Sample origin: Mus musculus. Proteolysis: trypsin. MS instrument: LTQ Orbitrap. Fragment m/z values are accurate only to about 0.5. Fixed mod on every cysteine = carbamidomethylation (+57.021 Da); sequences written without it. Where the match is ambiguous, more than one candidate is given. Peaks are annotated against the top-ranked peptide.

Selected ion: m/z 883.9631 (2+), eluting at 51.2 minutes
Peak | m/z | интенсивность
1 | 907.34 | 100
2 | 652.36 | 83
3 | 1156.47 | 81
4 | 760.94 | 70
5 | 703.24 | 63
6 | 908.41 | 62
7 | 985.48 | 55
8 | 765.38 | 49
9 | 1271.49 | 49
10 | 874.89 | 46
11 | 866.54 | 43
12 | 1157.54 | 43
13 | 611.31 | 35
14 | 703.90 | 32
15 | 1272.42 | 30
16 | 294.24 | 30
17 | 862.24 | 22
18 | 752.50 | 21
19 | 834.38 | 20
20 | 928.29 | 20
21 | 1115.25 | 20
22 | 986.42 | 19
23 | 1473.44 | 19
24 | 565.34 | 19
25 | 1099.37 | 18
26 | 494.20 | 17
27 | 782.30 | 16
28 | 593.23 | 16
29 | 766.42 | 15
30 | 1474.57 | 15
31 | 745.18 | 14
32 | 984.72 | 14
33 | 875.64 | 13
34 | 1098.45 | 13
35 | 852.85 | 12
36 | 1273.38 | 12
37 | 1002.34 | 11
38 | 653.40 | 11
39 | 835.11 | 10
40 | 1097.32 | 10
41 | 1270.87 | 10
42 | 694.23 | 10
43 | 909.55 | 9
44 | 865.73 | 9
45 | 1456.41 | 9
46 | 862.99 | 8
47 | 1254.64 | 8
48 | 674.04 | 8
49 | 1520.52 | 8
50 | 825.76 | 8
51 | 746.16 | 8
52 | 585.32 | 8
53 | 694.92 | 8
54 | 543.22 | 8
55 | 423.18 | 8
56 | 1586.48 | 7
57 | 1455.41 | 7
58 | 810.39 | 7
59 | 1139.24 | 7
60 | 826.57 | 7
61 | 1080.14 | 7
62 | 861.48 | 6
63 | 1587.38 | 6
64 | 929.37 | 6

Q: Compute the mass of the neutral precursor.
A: 1765.912 Da [(m/z − 1.00728) × 2].

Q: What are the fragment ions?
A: y2 +LR[Label:13C(6)] at 294.24 | y3 +E at 423.18 | y4 +A at 494.20 | y5 +A at 565.34 | y6 +S at 652.36 | y7 +I at 765.38 | y8 +Y at 928.29 | y9 +G at 985.48 | y10 +N at 1099.37 | y11 +G at 1156.47 | y12 +D at 1271.49 | y13²⁺ +K[Label:13C(6)] at 703.24 | y14 +D at 1520.52 | y14²⁺ at 760.94 | y15²⁺ +F at 834.38 | b5 at 611.31 | b7 +GN at 782.30 | b9 +GY at 1002.34 | b10 +I at 1115.25 | b14 at 1473.44 | b15 +L at 1586.48 | b5-H2O at 593.23 | b10-H2O at 1097.32 | b10-NH3 at 1098.45 | b14-H2O at 1455.41 | precursor-H2O²⁺ at 874.89 | y6 iso1 at 653.40 | y7 iso1 at 766.42 | y8 iso1 at 929.37 | y9 iso1 at 986.42 | y11 iso1 at 1157.54 | y12 iso1 at 1272.42 | b14 iso1 at 1474.57 | b15 iso1 at 1587.38

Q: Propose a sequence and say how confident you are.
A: VFDK[Label:13C(6)]DGNGYISAAELR[Label:13C(6)]
Probability correct: 0.99

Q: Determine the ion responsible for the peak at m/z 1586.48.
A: The identity of the m/z 1586.48 peak is b15: the first 15 residues (VFDKDGNGYISAAEL), charge 1+.

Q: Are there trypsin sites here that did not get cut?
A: The peptide contains none.

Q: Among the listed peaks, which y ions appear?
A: y2, y3, y4, y5, y6, y7, y8, y9, y10, y11, y12, y13, y14 and y15.

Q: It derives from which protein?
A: Calmodulin-1 (Calm1, P0DP26), residues 92 to 107; it is shared, with other genes numbering 1.